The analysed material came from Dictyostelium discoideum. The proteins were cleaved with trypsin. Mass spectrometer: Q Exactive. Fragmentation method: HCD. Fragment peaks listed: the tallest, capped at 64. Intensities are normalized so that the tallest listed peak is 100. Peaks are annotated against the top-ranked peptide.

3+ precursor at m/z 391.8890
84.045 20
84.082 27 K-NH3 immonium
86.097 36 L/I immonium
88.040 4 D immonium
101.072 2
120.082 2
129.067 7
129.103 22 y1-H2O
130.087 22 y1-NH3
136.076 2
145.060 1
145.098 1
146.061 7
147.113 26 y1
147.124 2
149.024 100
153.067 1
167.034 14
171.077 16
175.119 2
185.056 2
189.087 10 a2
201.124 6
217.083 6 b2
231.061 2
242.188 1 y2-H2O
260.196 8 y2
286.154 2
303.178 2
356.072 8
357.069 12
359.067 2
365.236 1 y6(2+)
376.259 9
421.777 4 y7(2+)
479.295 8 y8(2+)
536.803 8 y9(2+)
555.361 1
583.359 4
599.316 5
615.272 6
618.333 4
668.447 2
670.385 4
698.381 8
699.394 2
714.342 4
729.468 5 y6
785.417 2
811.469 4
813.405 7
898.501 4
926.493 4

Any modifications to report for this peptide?
None.

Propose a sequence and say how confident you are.
1) TDDIDRVVLK	99%